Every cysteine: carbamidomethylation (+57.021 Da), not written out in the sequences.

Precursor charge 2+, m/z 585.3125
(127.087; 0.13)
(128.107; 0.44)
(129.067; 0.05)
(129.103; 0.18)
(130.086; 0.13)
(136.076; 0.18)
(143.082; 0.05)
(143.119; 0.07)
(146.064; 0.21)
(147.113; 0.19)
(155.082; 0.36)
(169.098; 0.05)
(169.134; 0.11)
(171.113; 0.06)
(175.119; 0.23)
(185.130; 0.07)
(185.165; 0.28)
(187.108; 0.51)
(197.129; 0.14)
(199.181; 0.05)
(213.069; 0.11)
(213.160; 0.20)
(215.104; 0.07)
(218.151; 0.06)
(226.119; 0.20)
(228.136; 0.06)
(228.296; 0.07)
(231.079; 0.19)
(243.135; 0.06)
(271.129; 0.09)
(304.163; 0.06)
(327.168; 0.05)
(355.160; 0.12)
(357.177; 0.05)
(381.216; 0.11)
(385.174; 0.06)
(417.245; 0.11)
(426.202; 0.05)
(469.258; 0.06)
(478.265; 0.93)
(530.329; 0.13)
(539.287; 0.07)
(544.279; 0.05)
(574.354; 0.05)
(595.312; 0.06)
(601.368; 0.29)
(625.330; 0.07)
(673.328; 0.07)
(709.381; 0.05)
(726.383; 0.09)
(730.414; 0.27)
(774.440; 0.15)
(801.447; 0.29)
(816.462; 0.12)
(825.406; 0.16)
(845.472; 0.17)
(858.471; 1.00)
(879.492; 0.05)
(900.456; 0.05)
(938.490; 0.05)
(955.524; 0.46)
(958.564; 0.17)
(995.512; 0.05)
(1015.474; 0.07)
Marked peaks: [(858.47, "y8+"), (478.27, "y9++"), (187.11, "a2+"), (955.52, "y9+"), (155.08, "internal-PG"), (801.45, "y7+"), (601.37, "y5+"), (730.41, "y6+"), (175.12, "y1+"), (226.12, "internal-PGA"), (197.13, "internal-VP"), (127.09, "internal-PG-CO"), (530.33, "y4+"), (355.16, "internal-PGAE"), (169.13, "internal-VP-CO"), (417.25, "y3+"), (185.13, "internal-AL"), (539.29, "internal-PGAEAL"), (215.10, "b2+"), (469.26, "y9-H2O++"), (243.14, "internal-LE"), (304.16, "y2+"), (426.20, "internal-PGAEA"), (938.49, "y9-NH3+"), (129.07, "internal-GA"), (995.51, "b10+")]
Match: DVPGAEALLER
ID confidence: confident, 99%
Mods: none
Elemental formula: C50H84N14O18
Mass error: +1.4 ppm
Matched intensity: 58%
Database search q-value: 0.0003
Order taken from the database: D1-V2
Probable co-eluting peptide: LVLAAEVQSLK, charge 2, m/z 585.86; its peaks: y1+ 147.11, b2+ 213.16, y5+ 574.35, y7+ 774.44, y8+ 845.47, y9+ 958.56

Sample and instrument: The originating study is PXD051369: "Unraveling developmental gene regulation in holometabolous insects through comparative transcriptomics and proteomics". The origin of the sample is Bombyx mori. Sample conditions: material: whole animal; time: pupa, day 3 post-pupation; stage: pupa. The proteins underwent trypsin digestion. Instrument: Orbitrap Exploris 480; fragmentation: HCD.